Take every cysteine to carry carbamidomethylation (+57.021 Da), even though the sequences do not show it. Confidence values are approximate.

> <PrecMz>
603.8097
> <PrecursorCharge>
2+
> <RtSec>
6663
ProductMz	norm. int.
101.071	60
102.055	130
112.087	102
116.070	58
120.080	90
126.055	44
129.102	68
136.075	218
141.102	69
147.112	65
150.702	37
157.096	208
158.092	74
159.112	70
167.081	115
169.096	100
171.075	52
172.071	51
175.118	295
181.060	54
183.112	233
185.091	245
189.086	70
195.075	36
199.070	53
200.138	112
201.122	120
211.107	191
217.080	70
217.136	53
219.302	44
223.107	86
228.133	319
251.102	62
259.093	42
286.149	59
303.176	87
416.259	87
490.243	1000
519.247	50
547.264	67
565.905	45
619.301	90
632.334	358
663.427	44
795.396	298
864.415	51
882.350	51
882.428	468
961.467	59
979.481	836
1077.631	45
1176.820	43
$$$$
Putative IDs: {"LNPSYSELQR": "very high, 99%"}
PTMs: none
Molecular formula: C52H83N15O18
Precursor mass error: +0.7 ppm
Matched intensity: 78%
Cleavages seen: 8 of 9
Protein: Bm9618 (Bm9618, A0A0H5S5G3)
Protein positions: 169-178
Organism: Brugia malayi
Observed mass: 1205.605 Da
Residues the ladder does not order: S6-E7
Identified fragments: imm. Q 101.071, imm. E 102.055, imm. R-NH3 112.087, imm. Y 136.075, int. PS-CO 157.096, y_1-NH3 158.092, int. PS-H2O 167.081, y_1 175.118, int. PS 185.091, int. SE-CO 189.086, int. SE-H2O 199.070, a_2 200.138, b_2-NH3 211.107, int. SE 217.080, int. SY-CO 223.107, b_2 228.133, int. SY 251.102, y_2-NH3 286.149, y_2 303.176, y_3 416.259, y_8 2+ 490.243, y_9 2+ 547.264, y_5 632.334, y_6 795.396, y_7-H2O 864.415, y_7 882.428, y_8-H2O 961.467, y_8 979.481

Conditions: The sample was sourced from Brugia malayi. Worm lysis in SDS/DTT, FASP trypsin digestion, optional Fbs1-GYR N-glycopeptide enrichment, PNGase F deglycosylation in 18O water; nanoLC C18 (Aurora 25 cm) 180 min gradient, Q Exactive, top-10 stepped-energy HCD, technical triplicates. The proteins were cleaved with trypsin. Instrument of acquisition: Q Exactive.